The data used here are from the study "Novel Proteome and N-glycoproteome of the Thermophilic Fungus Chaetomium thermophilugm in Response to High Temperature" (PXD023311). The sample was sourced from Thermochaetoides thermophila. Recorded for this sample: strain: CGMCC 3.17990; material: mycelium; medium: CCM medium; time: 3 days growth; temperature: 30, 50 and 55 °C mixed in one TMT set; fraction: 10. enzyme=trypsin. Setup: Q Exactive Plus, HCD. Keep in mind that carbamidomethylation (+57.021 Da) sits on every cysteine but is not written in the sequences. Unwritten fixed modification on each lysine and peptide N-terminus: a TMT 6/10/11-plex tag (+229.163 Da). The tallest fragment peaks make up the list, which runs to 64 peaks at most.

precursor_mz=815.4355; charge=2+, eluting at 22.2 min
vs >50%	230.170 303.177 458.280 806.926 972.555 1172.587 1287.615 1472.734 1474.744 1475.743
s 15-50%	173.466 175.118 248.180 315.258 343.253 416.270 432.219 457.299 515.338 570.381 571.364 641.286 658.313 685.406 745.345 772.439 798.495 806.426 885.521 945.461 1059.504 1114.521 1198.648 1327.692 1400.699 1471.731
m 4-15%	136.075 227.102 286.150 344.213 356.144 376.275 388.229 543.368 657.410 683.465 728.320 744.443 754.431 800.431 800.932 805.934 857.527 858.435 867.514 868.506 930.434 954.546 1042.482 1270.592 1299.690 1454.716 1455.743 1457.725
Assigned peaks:
- 175.12: y1 +R
- 303.18: y2 +Q
- 432.22: y3 +E
- 658.31: y5 +PE
- 745.35: y6 +S
- 858.44: y7 +L
- 945.46: y8 +S
- 1059.50: y9 +N
- 1172.59: y10 +I
- 1287.62: y11 +D
- 343.25: b1 +I
- 458.28: b2 +D
- 571.36: b3 +I
- 685.41: b4 +N
- 772.44: b5 +S
- 885.52: b6 +L
- 972.56: b7 +S
- 1198.65: b9 +PE
- 1327.69: b10 +E
- 1455.74: b11 +Q
- 286.15: y2-NH3
- 641.29: y5-NH3
- 728.32: y6-NH3
- 1042.48: y9-NH3
- 1270.59: y11-NH3
- 754.43: b5-H2O
- 867.51: b6-H2O
- 954.55: b7-H2O
- 315.26: a1
- 543.37: a3
- 657.41: a4
- 744.44: a5
- 857.53: a6
- 1299.69: a10
- 806.43: precursor-H2O^2+
- 806.93: precursor-NH3^2+
- 227.10: internal-PE
- 356.14: internal-PEE
- 230.17: cleaved tag
Proposed sequence: IDINSLSPEEQR, probability 99%
Formula: C66[13C]4H117N18[15N]O25
Theoretical neutral mass: 1628.8573 Da
Error: -0.5 ppm
Protein match: mRNA stability protein (CTHT_0046210, G0S9K5)
Protein positions: 9-20